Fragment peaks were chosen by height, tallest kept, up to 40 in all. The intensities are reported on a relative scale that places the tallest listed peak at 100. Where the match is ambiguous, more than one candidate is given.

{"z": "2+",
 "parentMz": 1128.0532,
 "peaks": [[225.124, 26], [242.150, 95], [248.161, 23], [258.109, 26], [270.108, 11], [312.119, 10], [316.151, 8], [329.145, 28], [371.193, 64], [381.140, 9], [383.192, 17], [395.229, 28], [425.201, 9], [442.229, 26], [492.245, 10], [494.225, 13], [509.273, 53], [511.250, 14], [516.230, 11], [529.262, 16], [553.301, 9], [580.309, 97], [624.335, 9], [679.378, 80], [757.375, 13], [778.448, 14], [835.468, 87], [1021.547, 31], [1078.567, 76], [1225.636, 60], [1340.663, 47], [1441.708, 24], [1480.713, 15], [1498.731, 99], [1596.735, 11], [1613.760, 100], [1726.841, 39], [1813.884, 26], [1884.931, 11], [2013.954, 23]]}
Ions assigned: 1613.760 [y15], 1498.731 [y14], 580.309 [y5], 242.150 [b2], 835.468 [y8], 679.378 [y6], 1078.567 [y10], 371.193 [b3], 1225.636 [y11], 509.273 [y4], 1340.663 [y12], 1726.841 [y16], 1021.547 [y9], 329.145 [QEA internal], 395.229 [y3], 442.229 [b4], 225.124 [b2-17], 258.109 [QE internal], 1813.884 [y17], 1441.708 [y13], 248.161 [y2], 2013.954 [y19], 529.262 [b5], 1480.713 [y14-18], 778.448 [y7], 511.250 [b5-18], 757.375 [b7], 1596.735 [y15-17], 492.245 [y4-17], 624.335 [b6-18], 425.201 [b4-17], 316.151 [SLD internal]
Suggested sequence: LQEASLDGTDFGWGVVANFTK
ID confidence: 0.99
Calculated mass: 2254.0906 Da
Share of listed intensity explained: 93%
Cleavages seen: 18 of 20
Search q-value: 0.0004

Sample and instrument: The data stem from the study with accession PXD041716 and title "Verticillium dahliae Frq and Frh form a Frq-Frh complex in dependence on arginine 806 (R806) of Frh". Species: Verticillium dahliae JR2. The sample: strain: JR2; material: mycelium; medium: simulated xylem medium; time: 2 days; extract: GFP pull-down eluate. The protease used was trypsin. Spectra from Q Exactive HF. The peak lists were processed by MaxQuant, which moves fragments of known charge to their 1+ m/z.